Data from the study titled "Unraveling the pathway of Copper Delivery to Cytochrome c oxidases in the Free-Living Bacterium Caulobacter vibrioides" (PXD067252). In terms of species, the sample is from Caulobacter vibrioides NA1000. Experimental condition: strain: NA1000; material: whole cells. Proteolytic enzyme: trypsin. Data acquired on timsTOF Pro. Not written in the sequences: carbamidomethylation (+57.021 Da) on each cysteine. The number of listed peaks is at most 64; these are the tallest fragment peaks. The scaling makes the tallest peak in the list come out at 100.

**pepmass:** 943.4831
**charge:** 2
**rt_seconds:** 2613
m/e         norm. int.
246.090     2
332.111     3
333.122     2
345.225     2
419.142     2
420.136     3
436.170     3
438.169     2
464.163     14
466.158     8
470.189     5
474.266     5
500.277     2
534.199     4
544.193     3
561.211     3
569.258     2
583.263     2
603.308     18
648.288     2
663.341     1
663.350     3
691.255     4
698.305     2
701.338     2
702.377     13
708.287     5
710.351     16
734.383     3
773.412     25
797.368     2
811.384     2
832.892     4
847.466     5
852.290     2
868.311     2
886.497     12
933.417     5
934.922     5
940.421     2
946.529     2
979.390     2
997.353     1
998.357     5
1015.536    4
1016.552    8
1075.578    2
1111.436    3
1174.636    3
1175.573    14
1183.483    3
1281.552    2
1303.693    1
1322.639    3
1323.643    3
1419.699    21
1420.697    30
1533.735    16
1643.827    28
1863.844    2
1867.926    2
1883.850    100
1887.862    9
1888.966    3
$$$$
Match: IEPDQEVEVLAYDLPR - very likely
Modifications: none | Elemental formula: C84H132N20O29 | Mass error: +2.5 ppm | Explained intensity: 12% | Cleavages seen: 9 of 15 | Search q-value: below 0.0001 | Precursor neutral mass: 1884.952 Da | Order not shown by the fragments: I1-E2, P3-Q5, D13-R16
Fragment matches: 500.277 [y4] | 663.350 [y5] | 734.383 [y6] | 847.466 [y7] | 946.529 [y8] | 1075.578 [y9] | 1174.636 [y10] | 1303.693 [y11] | 1643.827 [y14] | 583.263 [b5] | 811.384 [b7] | 940.421 [b8]
Likely co-fragmented peptide: MSMNPFCEIAVEEAVR, 2+, precursor 941.93. Ions: 345.225 [y3] | 464.163 [b4] | 474.266 [y4] | 603.308 [y5] | 702.377 [y6] | 708.287 [b6] | 773.412 [y7] | 868.311 [b7] | 886.497 [y8] | 997.353 [b8] | 1015.536 [y9] | 1175.573 [y10] | 1322.639 [y11] | 1419.699 [y12] | 1533.735 [y13]